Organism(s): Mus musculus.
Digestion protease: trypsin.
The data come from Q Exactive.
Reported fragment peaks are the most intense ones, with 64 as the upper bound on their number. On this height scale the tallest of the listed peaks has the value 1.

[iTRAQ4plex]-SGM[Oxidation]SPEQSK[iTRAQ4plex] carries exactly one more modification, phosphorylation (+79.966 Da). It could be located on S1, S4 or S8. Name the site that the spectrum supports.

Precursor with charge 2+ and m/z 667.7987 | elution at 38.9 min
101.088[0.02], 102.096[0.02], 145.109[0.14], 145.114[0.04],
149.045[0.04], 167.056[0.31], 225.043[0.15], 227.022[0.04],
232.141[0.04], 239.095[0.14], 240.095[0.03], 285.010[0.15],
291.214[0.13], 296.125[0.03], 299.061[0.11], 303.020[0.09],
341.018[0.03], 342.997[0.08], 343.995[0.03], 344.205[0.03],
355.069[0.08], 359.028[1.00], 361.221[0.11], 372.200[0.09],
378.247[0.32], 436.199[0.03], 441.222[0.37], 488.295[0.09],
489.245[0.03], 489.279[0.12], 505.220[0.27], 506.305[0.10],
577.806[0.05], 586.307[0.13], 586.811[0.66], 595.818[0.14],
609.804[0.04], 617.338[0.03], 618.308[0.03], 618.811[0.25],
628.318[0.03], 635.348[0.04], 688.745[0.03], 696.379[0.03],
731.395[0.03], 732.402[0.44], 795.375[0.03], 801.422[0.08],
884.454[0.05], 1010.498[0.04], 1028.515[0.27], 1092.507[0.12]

The modification is on S4: [iTRAQ4plex]-SGM[Oxidation]S[Phospho]PEQSK[iTRAQ4plex]. S4, not S1, is consistent with b1 at 232.141 and b3 at 436.199. Ion evidence (y2 at 378.247, y3 at 506.305 and y5 at 732.402) fits S4, not S8.

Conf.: 0.99
Fragment ions: 732.40 -> y5, 378.25 -> y2, 505.22 -> b4-H3PO4, 618.81 -> precursor-H3PO4++, 145.11 -> intact tag, 291.21 -> y1, 489.28 -> y3-NH3, 361.22 -> y2-NH3, 506.31 -> y3, 488.30 -> y3-H2O, 372.20 -> b3-CH4SO, 801.42 -> y6-H3PO4, 635.35 -> y4, 232.14 -> b1, 436.20 -> b3, 617.34 -> y4-H2O